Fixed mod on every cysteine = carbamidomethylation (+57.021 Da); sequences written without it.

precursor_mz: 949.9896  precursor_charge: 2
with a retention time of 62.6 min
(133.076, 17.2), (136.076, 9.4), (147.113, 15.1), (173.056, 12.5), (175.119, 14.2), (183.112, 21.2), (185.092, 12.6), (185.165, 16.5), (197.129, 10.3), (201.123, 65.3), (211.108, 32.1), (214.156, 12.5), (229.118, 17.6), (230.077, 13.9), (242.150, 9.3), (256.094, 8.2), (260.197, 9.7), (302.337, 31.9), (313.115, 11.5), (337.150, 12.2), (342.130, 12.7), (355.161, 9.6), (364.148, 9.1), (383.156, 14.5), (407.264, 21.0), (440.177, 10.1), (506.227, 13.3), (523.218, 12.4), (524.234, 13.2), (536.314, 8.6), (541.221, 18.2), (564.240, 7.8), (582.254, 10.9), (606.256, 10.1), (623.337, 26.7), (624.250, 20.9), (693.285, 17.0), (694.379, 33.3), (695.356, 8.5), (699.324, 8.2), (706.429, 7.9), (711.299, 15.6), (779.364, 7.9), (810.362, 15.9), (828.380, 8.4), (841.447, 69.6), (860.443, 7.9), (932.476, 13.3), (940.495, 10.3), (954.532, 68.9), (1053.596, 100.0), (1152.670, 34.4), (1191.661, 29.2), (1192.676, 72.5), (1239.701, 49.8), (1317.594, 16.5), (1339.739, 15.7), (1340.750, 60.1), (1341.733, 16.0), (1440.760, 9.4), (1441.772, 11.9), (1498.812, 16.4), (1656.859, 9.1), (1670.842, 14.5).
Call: EVGDGTTSVVIFASEFLK (99%)
Mods: none | Chemical formula: C86H135N19O29 | Monoisotopic mass: 1897.9673 Da | Share of listed intensity explained: 56% | Backbone bonds with an ion: 15 of 17 | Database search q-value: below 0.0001 | Order not fixed by the main ion series: E1-V2, G3-D4
Fragment annotation: y1 = 147.113 | int(GD) = 173.056 | a2 = 201.123 | b2-H2O = 211.108 | b2 = 229.118 | int(GDG) = 230.077 | y2 = 260.197 | int(SEF) = 364.148 | b4-H2O = 383.156 | y3 = 407.264 | b5-H2O = 440.177 | y4 = 536.314 | b6-H2O = 541.221 | y5 = 623.337 | y6 = 694.379 | b9-H2O = 828.380 | y7 = 841.447 | y8 = 954.532 | y9 = 1053.596 | y10 = 1152.670 | y11 = 1239.701 | y12 = 1340.750 | y13 = 1441.772 | y14 = 1498.812 | y16 = 1670.842

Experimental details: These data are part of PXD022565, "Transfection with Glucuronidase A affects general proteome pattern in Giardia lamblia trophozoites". Material from Giardia duodenalis assemblage B was analysed. The sample: strain: WBC6; material: trophozoites; genotype: wild type (untransfected); medium: modified TYI-S-33. Proteins were cut into peptides with trypsin. The mass spectrometer used was Q Exactive HF, with HCD as the fragmentation method.